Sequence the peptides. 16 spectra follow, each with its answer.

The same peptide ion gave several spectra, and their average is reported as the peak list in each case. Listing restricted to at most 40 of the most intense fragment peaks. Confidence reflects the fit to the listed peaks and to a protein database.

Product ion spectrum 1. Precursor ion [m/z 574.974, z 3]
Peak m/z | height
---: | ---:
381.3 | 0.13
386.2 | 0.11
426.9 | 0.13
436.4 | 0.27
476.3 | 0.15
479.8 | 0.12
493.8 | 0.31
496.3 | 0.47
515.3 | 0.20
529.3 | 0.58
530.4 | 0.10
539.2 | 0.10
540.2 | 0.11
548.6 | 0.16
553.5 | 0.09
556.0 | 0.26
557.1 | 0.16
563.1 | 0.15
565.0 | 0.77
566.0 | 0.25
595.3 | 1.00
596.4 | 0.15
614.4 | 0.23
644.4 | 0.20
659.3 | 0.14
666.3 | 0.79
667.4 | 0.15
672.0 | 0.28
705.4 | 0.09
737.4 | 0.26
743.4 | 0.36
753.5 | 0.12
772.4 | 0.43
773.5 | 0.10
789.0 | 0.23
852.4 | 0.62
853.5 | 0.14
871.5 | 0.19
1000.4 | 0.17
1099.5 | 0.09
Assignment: KPQYAALVDAAVDYAK - high, 99%
Matched intensity: 75%
Bond coverage: 9 of 15
Protein's organism: Schizosaccharomyces pombe
Ions assigned:
595.3  y5
666.3  y6
565.0  b11++
852.4  y8
529.3  b10++
496.3  y4
772.4  b7
493.8  b9++
672.0  b13++
436.4  b8++
556.0  b11-H2O++
737.4  y7
789.0  b15++ or y15-H2O++
614.4  b12++
871.5  b8
596.4  y5 M+1
476.3  y9++
667.4  y6 M+1
659.3  b6
426.9  y8++
381.3  y3
753.5  b14++
773.5  b7 M+1

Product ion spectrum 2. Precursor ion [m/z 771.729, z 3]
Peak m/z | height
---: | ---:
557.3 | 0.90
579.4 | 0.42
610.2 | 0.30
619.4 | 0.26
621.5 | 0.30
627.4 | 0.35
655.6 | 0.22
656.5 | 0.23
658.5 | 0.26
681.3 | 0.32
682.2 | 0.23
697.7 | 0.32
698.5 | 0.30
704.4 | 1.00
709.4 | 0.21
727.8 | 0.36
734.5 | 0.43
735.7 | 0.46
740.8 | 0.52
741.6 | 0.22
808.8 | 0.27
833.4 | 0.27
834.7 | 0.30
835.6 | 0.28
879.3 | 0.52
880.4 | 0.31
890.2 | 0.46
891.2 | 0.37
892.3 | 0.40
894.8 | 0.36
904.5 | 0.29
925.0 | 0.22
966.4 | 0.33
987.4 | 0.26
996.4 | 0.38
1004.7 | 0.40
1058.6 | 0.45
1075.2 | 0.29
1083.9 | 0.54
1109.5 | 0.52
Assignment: NNDGLIAAQVIEANGEFPELAK - fairly high, 90%
Matched intensity: 41%
Bond coverage: 10 of 21
Protein's organism: Schizosaccharomyces pombe
Ions assigned:
704.4  y6
557.3  y5
1083.9  b21++
740.8  b15++
1109.5  b11
890.2  y8
1004.7  y9
996.4  b10
627.4  b6
833.4  y7
808.8  y15++
987.4  y9-NH3
655.6  b13++

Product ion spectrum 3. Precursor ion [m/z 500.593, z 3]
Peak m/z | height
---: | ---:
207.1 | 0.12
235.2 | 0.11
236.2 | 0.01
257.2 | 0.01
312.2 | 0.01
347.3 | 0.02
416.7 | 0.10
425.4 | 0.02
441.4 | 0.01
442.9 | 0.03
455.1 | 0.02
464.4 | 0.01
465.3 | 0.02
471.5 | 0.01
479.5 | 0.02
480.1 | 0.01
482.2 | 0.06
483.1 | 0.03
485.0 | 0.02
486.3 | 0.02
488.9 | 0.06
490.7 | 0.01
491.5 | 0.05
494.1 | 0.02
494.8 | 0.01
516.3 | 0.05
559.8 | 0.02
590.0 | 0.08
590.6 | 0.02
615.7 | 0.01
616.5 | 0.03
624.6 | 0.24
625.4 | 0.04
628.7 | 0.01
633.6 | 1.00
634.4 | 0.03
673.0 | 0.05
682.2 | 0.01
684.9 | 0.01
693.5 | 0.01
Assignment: SFSFFTSASLLHR - high, 99%
Matched intensity: 72%
Bond coverage: 4 of 12
Protein's organism: Schizosaccharomyces pombe
Ions assigned:
633.6  y11++
624.6  y11-H2O++
207.1  a2
235.2  b2
416.7  y11-H2O+++
590.0  y10++
516.3  y9++
616.5  b5
442.9  y8++

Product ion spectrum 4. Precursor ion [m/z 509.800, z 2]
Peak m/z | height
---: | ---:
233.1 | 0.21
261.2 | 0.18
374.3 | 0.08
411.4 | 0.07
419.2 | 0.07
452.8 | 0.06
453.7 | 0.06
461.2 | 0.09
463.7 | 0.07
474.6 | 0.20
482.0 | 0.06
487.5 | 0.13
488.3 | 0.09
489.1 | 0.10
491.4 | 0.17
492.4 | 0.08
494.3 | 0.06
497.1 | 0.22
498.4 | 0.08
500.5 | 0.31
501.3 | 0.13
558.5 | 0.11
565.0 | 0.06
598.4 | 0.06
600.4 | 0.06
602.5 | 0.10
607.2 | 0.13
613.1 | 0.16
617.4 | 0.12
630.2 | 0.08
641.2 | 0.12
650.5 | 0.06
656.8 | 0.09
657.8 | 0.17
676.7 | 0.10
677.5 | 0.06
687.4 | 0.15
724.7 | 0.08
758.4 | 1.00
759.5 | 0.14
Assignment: LFAEALNIK - high, 99%
Matched intensity: 42%
Bond coverage: 5 of 8
Protein's organism: Schizosaccharomyces pombe
Ions assigned:
758.4  y7
500.5  precursor-H2O++
233.1  a2
261.2  b2
687.4  y6
487.5  y4
558.5  y5
461.2  b4
374.3  y3

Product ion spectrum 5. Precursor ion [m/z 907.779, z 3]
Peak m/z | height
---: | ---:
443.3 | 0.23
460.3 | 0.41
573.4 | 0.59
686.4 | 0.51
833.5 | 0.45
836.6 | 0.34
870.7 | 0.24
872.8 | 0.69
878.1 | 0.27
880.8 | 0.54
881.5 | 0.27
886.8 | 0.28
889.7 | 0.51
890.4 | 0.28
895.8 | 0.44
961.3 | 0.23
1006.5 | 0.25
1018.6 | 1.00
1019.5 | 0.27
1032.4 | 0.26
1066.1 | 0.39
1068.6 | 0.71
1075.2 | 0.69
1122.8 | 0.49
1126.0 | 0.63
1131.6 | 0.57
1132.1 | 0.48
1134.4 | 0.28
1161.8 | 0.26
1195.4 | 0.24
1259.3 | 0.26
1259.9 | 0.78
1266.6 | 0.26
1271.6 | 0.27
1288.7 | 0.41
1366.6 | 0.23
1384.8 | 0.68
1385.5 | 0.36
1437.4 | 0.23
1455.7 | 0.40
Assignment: QALSADPEC[Carbamidomethyl]DIAIASM[Oxidation]AQFLLQQGK - high, 99%
Matched intensity: 63%
Bond coverage: 12 of 24
Protein's organism: Schizosaccharomyces pombe
Ions assigned:
1018.6  b19++
1259.9  b23++
1068.6  y19++
1075.2  b20++
1384.8  b13
1126.0  y20++
573.4  y5
1131.6  b21++
880.8  b17++
686.4  y6
1122.8  b21-H2O++
833.5  y7
460.3  y4
1455.7  b14
1066.1  b20-H2O++
836.6  b16-H2O++
1271.6  b12
1266.6  y11
1161.8  y21++
443.3  y4-NH3 or a5
1366.6  b13-H2O

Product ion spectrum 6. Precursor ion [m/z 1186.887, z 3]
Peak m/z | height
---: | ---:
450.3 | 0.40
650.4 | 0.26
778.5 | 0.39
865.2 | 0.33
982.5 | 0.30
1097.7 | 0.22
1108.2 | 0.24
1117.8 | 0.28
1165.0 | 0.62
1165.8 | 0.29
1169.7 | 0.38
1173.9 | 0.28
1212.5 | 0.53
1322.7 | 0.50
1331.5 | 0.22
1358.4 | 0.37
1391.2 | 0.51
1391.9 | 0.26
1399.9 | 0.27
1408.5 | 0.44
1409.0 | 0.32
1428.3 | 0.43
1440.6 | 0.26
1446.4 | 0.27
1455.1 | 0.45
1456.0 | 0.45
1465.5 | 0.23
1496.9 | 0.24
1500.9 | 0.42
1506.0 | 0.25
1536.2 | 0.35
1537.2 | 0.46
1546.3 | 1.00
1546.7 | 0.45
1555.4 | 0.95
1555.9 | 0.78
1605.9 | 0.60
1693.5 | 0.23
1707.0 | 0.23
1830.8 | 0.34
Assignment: SSISLAAITADDSLHNSFSSNDIDDGFQTVTSSR - high, 99%
Matched intensity: 66%
Bond coverage: 17 of 33
Protein's organism: Schizosaccharomyces pombe
Ions assigned:
1546.3  b30-H2O++
1555.4  b30++
1605.9  b31++
1212.5  y11
1391.2  b27++
1322.7  y24++
1455.1  b28++
1408.5  y26++
1500.9  y28++
450.3  y4
778.5  y7
1358.4  y25++
1536.2  y29++
1830.8  b18
865.2  y16++
982.5  y9
1173.9  b23++
1117.8  b22++
1446.4  b28-H2O++
1399.9  y26-H2O++
1440.6  y13
650.4  y6
1506.0  b29++
1496.9  b29-H2O++
1465.5  y27++
1097.7  y10

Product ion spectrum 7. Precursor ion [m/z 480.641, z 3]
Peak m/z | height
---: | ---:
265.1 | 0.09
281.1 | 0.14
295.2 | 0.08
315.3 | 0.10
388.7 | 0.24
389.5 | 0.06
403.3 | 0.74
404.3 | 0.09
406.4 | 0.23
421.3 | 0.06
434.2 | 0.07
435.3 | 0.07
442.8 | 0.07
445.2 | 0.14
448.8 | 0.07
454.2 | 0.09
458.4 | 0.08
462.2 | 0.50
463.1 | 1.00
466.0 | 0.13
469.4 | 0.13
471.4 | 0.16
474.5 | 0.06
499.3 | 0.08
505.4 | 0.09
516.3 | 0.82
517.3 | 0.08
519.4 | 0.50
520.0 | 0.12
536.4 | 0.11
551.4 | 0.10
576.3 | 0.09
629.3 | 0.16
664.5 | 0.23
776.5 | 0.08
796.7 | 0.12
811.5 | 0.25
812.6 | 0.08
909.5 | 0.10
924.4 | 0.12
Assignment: KLPVLIFLLNNR - high, 99%
Matched intensity: 68%
Bond coverage: 6 of 11
Protein's organism: Schizosaccharomyces pombe
Ions assigned:
463.1  b8++
516.3  y4
403.3  y3
519.4  b9++
811.5  b7
388.7  y6++
664.5  b6
406.4  b7++
629.3  y5
445.2  y7++
551.4  b5 or y9++
315.3  y5++
576.3  b10++
404.3  y3 M+1
776.5  y6
517.3  y4 M+1
499.3  y4-NH3
812.6  b7 M+1
421.3  b4-NH3

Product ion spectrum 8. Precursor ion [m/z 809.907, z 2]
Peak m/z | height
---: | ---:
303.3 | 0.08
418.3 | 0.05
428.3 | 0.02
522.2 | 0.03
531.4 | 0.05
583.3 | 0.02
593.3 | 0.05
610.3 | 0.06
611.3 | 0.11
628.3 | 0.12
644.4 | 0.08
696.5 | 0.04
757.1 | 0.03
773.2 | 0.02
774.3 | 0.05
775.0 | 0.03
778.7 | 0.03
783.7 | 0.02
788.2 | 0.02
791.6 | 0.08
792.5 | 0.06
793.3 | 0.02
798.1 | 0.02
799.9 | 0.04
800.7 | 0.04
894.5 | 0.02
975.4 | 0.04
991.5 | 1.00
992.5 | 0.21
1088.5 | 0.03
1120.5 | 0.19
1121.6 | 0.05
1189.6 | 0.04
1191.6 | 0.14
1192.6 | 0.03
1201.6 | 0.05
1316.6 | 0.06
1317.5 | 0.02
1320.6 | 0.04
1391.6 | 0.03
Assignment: LNAEAEPSYLLDQR - high, 99%
Matched intensity: 80%
Bond coverage: 10 of 13
Protein's organism: Schizosaccharomyces pombe
Ions assigned:
991.5  y8
992.5  y8 M+1
1120.5  y9
1191.6  y10
628.3  b6
611.3  b6-NH3
303.3  y2
644.4  y5
610.3  b6-H2O
1316.6  b12
1121.6  y9 M+1
531.4  y4
1201.6  b11
418.3  y3
696.5  y12++
1320.6  y11
975.4  b9
1088.5  b10
1192.6  y10 M+1
1391.6  y12
428.3  b4
894.5  y7
1317.5  b12 M+1

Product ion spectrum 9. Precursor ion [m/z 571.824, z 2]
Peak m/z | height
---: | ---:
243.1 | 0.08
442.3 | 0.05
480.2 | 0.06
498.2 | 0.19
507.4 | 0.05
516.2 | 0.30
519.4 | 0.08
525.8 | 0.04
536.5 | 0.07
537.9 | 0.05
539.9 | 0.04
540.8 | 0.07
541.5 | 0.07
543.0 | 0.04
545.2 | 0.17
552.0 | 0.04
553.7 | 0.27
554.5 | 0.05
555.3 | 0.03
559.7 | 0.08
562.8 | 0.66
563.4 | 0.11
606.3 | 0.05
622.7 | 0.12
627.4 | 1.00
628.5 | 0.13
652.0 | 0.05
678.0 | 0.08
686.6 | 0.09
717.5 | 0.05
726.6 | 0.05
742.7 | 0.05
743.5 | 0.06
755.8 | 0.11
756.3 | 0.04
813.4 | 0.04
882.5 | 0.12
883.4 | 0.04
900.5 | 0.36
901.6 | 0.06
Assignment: LESSVPLEIR - fairly high, 90%
Matched intensity: 57%
Bond coverage: 3 of 9
Protein's organism: Schizosaccharomyces pombe
Ions assigned:
627.4  y5
562.8  precursor-H2O++
900.5  y8
516.2  b5
498.2  b5-H2O
628.5  y5 M+1
882.5  y8-H2O
243.1  b2
901.6  y8 M+1
813.4  y7

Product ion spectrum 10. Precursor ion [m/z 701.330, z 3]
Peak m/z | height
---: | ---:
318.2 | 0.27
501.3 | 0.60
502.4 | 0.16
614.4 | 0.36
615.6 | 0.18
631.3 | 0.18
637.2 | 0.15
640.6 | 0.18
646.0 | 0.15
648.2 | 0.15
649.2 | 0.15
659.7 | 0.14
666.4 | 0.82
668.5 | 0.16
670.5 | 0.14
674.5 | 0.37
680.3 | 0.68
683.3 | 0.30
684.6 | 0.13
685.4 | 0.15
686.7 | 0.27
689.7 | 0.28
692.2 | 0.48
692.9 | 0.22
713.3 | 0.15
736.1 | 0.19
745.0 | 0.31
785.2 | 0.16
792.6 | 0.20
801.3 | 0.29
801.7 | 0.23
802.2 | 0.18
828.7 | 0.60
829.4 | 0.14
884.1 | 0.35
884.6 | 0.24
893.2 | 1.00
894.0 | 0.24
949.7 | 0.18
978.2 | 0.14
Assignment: M[Oxidation]GLESNFQHSNQVIPTHF - high, 99%
Matched intensity: 45%
Bond coverage: 9 of 17
Protein's organism: Schizosaccharomyces pombe
Ions assigned:
893.2  y15++
501.3  y4
828.7  y14++
614.4  y5
745.0  b13++
801.3  b14++
318.2  b3
792.6  b14-H2O++
736.1  b13-H2O++
615.6  y5 M+1
631.3  b11++ or b6-NH3
949.7  y16++
502.4  y4 M+1
785.2  y13++
648.2  b6
713.3  y6
978.2  y17++

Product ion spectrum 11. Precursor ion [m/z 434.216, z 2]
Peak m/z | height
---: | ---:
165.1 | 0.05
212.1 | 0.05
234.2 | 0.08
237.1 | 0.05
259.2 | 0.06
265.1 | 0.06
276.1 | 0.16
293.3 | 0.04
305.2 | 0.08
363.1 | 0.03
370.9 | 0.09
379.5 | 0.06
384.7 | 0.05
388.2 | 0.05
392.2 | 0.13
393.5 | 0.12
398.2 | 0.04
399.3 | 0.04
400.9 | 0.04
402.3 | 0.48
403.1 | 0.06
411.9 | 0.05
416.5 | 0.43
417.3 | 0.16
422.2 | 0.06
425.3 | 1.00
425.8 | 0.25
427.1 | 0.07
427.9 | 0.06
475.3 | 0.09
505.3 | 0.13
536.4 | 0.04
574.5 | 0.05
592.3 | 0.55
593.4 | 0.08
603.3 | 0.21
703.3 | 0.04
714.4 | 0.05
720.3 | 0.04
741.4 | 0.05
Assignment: M[Oxidation]QSLSASK - high, 99%
Matched intensity: 45%
Bond coverage: 6 of 7
Protein's organism: Schizosaccharomyces pombe
Ions assigned:
425.3  precursor-H2O++
592.3  y6
276.1  b2
505.3  y5
392.2  y4
305.2  y3
593.4  y6 M+1
234.2  y2
259.2  b2-NH3
720.3  y7
363.1  b3

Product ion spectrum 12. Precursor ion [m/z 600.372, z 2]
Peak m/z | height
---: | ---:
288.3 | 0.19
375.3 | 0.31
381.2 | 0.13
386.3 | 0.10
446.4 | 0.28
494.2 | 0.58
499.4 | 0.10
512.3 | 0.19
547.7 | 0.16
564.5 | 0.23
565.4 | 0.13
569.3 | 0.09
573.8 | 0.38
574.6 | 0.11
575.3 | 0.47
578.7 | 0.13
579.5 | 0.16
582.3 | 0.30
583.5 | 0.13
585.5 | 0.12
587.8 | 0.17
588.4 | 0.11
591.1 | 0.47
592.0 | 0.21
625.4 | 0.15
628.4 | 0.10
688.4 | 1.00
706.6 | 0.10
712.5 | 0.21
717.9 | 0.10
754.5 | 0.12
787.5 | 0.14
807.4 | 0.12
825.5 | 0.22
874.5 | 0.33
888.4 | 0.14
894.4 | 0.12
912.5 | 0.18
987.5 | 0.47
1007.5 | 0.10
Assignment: LVISVLEASIR - high, 99%
Matched intensity: 59%
Bond coverage: 8 of 10
Protein's organism: Schizosaccharomyces pombe
Ions assigned:
688.4  y6
494.2  y9++
987.5  y9
591.1  precursor-H2O++
575.3  y5
874.5  y8
375.3  y3
446.4  y4
825.5  b8
288.3  y2 or y5++
512.3  b5
912.5  b9
625.4  b6
787.5  y7
754.5  b7
807.4  b8-H2O

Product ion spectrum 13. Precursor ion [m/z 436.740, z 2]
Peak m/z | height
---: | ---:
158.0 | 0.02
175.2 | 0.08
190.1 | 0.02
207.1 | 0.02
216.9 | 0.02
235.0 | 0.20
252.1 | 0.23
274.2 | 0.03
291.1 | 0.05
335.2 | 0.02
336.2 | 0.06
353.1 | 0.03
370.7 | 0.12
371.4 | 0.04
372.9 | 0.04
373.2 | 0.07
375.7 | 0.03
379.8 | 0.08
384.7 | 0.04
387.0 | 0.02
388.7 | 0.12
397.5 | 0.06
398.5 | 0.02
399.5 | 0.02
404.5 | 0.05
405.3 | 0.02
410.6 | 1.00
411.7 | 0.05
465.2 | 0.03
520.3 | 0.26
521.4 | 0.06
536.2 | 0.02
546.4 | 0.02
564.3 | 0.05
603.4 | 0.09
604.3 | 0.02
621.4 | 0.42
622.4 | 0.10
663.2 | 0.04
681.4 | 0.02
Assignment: NHTFVVR - high, 99%
Matched intensity: 51%
Bond coverage: 6 of 6
Protein's organism: Schizosaccharomyces pombe
Ions assigned:
621.4  y5
520.3  y4
252.1  b2
235.0  b2-NH3
370.7  y6-H2O++
622.4  y5 M+1
603.4  y5-H2O
175.2  y1
379.8  y6++
373.2  y3
521.4  y4 M+1
336.2  b3-NH3
274.2  y2
353.1  b3
158.0  y1-NH3
335.2  b3-H2O
681.4  b6-NH3

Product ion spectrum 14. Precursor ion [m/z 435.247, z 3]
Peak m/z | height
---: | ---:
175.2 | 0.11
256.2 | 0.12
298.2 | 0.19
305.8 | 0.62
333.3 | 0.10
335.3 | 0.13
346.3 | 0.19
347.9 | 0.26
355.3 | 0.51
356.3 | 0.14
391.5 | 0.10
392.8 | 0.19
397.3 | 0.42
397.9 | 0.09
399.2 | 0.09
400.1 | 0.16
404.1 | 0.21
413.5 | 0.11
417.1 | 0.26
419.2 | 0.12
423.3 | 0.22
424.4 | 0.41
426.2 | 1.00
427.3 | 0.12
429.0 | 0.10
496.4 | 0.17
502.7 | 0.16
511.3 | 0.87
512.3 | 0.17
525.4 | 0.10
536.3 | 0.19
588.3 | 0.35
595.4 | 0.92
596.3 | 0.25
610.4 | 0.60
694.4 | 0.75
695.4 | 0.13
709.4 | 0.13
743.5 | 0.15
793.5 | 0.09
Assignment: LPGDLVVVSYNK - fairly high, 90%
Matched intensity: 60%
Bond coverage: 5 of 11
Protein's organism: Schizosaccharomyces pombe
Ions assigned:
595.4  b6
511.3  y4
694.4  b7
305.8  y5++
610.4  y5
355.3  y6++
397.3  b8++
424.4  y3
347.9  b7++
596.3  b6 M+1
298.2  b6++
496.4  b5
512.3  y4 M+1
709.4  y6
695.4  b7 M+1
256.2  y4++
793.5  b8

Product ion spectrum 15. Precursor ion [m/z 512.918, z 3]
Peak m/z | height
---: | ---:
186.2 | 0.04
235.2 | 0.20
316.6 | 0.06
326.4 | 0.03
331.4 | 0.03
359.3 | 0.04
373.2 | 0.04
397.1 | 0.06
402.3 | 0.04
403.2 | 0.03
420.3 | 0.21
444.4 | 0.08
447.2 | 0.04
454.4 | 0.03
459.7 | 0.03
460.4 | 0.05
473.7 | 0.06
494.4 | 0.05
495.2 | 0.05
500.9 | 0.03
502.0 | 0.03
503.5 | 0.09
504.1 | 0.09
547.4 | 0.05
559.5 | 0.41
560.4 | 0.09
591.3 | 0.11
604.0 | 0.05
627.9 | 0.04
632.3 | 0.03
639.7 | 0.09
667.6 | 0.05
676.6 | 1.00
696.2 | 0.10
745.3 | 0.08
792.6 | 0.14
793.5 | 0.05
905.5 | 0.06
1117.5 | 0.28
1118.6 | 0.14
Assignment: ILEM[Oxidation]SCVDADIGVR - fairly high, 90%
Matched intensity: 29%
Bond coverage: 7 of 13
Protein's organism: Schizosaccharomyces pombe
Ions assigned:
559.5  y5
792.6  b7
591.3  y11++
503.5  b4
560.4  y5 M+1
444.4  y4
397.1  b7++
547.4  b10++
604.0  b11++
793.5  b7 M+1
373.2  y7++
331.4  y3
454.4  b8++

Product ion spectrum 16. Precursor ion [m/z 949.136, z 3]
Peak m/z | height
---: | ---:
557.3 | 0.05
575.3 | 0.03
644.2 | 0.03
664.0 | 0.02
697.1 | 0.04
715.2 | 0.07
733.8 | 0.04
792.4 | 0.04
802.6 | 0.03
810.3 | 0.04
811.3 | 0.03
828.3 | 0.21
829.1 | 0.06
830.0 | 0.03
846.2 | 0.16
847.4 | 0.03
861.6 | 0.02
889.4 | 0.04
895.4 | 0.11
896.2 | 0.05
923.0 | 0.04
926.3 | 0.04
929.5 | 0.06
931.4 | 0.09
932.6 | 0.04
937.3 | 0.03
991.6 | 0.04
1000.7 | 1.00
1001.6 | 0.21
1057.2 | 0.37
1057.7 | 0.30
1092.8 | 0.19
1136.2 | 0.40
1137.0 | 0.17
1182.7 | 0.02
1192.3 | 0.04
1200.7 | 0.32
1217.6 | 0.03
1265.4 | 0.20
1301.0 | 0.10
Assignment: SGTAEESALPSVDEEEDKLNSLLGNIK - fairly high, 90%
Matched intensity: 65%
Bond coverage: 7 of 26
Protein's organism: Schizosaccharomyces pombe
Ions assigned:
1000.7  y18++
1136.2  y21++
1057.2  y19++
1200.7  y22++
828.3  b9-H2O
1265.4  y23++
1092.8  y20++
846.2  b9
1301.0  y24++
715.2  b8-H2O
557.3  b6-H2O
575.3  b6
644.2  b7-H2O

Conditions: The biological material was derived from Schizosaccharomyces pombe. Fragmentation type: CID. MS2 resolution: low (0.5 m/z tolerance).